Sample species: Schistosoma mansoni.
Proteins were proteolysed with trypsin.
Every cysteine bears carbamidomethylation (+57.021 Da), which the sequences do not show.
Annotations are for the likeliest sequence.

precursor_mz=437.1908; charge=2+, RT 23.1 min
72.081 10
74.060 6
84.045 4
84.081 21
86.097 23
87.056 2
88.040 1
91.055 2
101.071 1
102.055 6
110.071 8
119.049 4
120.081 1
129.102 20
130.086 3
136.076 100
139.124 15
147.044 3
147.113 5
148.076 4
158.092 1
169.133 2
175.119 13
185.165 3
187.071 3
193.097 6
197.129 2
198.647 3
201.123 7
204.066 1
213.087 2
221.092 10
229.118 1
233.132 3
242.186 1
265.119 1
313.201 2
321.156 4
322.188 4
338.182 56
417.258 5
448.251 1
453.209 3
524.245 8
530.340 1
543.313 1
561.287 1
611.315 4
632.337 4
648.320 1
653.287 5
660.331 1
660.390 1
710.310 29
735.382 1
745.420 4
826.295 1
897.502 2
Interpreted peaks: {"175.119": "y1 +R", "338.182": "y2 +Y", "453.209": "y3 +D", "524.245": "y4 +A", "653.287": "y5 +E", "710.310": "y6 +G", "221.092": "b2 +YG", "158.092": "y1-NH3", "321.156": "y2-NH3", "193.097": "a2", "187.071": "internal-GE", "84.045": "imm. E-H2O", "88.040": "imm. D", "102.055": "imm. E", "136.076": "imm. Y"}
Best hit: YGEADYR
Confidence in the match: 0.99
Other possibilities: -
Formula: C38H52N10O14; Theoretical neutral mass: 872.3664 Da; Mass error: +0.7 ppm; Intensity explained: 57%; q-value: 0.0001; Protein: Neuropeptide-Like Protein (G4VFZ4); Protein positions: 26-32; Organism: Schistosoma mansoni; Observed mass: 872.367 Da